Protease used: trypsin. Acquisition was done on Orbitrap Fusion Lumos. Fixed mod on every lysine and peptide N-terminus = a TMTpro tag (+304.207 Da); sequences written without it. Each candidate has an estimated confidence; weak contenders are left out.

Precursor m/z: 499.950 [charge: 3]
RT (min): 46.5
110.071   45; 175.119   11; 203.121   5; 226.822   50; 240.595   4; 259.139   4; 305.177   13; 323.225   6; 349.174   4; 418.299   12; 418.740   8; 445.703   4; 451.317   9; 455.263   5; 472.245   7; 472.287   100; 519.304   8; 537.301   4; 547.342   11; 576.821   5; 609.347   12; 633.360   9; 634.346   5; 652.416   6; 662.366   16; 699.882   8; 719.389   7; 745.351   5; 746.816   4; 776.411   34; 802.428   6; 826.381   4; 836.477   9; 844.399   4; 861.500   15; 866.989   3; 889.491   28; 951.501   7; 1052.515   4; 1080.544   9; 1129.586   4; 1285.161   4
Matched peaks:
175.119	y1+ +R
472.287	y4+ +PVT
609.347	y5+ +H
305.177	y5++
836.477	y8+ +GGL
418.740	y8++
951.501	y9+ +N(deam)
1080.544	y10+ +E
418.299	b1+ +I
547.342	b2+ +E
662.366	b3+ +N(deam)
719.389	b4+ +G
776.411	b5+ +G
889.491	b6+ +L
259.139	y2-NH3+
455.263	y4-NH3+
861.500	a6+
110.071	imm. H
First choice: IEN(deam)GGLHPVTR (confident, 99%)
PTMs: deamidation on N3 | Elemental formula: C59[13C]7H109N17[15N]2O20 | Bond coverage: 8 of 10 | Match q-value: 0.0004 | Residues whose order the peaks leave open: P8-T10